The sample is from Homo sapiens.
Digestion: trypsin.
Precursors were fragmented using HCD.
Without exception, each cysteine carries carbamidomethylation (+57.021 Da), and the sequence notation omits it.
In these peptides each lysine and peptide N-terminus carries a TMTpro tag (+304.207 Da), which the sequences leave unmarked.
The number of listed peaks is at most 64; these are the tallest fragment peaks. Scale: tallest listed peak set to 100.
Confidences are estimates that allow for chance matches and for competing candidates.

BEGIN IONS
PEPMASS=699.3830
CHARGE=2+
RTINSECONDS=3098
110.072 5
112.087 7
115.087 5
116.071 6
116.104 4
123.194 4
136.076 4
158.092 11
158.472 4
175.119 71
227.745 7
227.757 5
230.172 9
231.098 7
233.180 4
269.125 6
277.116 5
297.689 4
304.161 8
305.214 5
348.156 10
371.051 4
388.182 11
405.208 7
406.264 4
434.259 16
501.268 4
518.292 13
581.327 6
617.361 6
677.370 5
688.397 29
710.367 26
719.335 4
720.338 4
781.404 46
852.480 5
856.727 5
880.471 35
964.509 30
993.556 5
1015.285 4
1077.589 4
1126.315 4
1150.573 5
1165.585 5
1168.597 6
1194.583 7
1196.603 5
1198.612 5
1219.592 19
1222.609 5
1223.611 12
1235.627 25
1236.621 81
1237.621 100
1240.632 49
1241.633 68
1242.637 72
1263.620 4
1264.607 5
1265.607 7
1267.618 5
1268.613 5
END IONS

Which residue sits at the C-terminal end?
Arginine [R].

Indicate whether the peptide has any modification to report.
No modifications to list.

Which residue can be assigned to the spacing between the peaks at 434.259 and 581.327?
Peak-to-peak difference 147.068; matches phenylalanine (F), residue mass 147.068.

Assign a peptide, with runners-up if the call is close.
{"EFEAVLTER": 0.99}

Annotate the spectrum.
175.119 (y1), 304.161 (y2), 405.208 (y3), 518.292 (y4), 617.361 (y5), 688.397 (y6), 964.509 (y8), 434.259 (b1), 581.327 (b2), 710.367 (b3), 781.404 (b4), 880.471 (b5), 993.556 (b6), 158.092 (y1-NH3), 388.182 (y3-NH3), 501.268 (y4-NH3), 406.264 (a1), 852.480 (a5), 348.156 (FEA internal), 112.087 (imm. R-NH3), 305.214 (tag ion)

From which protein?
Coiled-coil domain-containing protein 127 (CCDC127, Q96BQ5), residues 161 to 169.

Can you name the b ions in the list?
b1, b2, b3, b4, b5 and b6.

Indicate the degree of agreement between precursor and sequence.
The calculated m/z equals 699.3834; accordingly, the error equals -0.6 ppm.